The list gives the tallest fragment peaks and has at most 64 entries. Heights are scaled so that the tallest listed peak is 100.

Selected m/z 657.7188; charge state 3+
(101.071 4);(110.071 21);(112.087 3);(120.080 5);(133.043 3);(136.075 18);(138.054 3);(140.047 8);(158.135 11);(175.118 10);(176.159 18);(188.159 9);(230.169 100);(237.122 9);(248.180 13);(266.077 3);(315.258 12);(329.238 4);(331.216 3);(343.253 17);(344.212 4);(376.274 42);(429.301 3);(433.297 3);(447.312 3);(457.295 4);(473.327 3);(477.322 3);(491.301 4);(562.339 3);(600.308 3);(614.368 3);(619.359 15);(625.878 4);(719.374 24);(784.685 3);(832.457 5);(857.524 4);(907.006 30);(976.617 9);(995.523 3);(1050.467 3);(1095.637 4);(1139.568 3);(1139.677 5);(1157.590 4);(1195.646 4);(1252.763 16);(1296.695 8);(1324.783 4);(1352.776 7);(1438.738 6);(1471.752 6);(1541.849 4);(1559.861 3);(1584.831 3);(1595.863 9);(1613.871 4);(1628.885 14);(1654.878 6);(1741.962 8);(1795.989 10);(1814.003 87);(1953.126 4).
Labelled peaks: 376.27 y1 +K[+229.1629] | 491.30 y2 +D | 562.34 y3 +A | 619.36 y4 +G | 976.62 y5 +K[+229.1629] | 1139.68 y6 +Y | 1252.76 y7 +L | 1541.85 y10 +SSD | 1628.89 y11 +S | 343.25 b1 +[+229.1629]-I | 719.37 b5 | 832.46 b6 +L | 995.52 b7 +Y | 1352.78 b8 +K[+229.1629] | 1595.86 b11 +GAD | 315.26 a1 | 1324.78 a8 | 136.08 imm. Y | 230.17 tag ion
Peptide candidates:
1. [+229.1629]-ISSSDLYK[+229.1629]GADK[+229.1629]: confident, 99%
Modifications: a TMT 6/10/11-plex tag on the N-terminus, a TMT 6/10/11-plex tag on K8 and a TMT 6/10/11-plex tag on K12
Monoisotopic mass: 1970.1293 Da
Intensity explained: 46%
Bond coverage: 9 of 11
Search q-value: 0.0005

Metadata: In terms of species, the sample is from Nematostella vectensis. Conditions of this sample: material: decellularized mesoglea (extracellular matrix). Digest: trypsin. Acquisition instrument: Q Exactive.